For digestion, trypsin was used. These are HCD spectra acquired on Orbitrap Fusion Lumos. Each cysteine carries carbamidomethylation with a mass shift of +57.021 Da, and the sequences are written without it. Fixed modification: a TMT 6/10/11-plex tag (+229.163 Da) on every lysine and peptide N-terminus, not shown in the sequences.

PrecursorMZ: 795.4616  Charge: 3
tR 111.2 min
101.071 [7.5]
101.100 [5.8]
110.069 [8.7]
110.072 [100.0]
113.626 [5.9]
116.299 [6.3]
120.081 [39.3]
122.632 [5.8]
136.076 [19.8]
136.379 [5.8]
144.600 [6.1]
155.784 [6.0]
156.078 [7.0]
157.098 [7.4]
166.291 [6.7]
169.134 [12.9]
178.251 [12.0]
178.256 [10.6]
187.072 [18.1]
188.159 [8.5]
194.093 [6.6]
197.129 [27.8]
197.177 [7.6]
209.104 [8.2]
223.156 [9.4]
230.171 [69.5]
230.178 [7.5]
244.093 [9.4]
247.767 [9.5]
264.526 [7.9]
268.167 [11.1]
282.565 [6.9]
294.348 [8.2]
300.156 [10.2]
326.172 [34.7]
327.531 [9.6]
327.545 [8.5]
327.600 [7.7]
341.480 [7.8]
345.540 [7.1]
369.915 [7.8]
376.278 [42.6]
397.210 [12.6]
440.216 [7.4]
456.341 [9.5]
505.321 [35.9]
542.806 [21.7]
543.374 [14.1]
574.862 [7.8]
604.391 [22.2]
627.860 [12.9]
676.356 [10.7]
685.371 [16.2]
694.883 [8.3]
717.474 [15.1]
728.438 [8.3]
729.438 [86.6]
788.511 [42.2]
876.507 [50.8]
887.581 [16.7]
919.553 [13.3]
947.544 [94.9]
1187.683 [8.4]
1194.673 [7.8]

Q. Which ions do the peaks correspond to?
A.
y1: 376.278
y2: 505.321
y3: 604.391
y4: 717.474
y5: 788.511
y6: 887.581
y9: 1187.683
b2: 456.341
b3: 543.374
b5: 729.438
b6: 876.507
b7: 947.544
b8++: 542.806
b10++: 627.860
b11++: 685.371
a7: 919.553
internal-AD: 187.072
internal-AH: 209.104
internal-DQ: 244.093
imm Q: 101.071
imm H: 110.072
imm F: 120.081
whole tag: 230.171

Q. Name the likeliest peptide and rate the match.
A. ILSADFAHLGDQVALVEK, 99%

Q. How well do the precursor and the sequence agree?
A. The deviation from the calculated m/z of 795.4578 is +4.7 ppm.

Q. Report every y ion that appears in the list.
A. y1, y2, y3, y4, y5, y6 and y9.

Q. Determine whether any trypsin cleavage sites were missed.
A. The peptide contains none.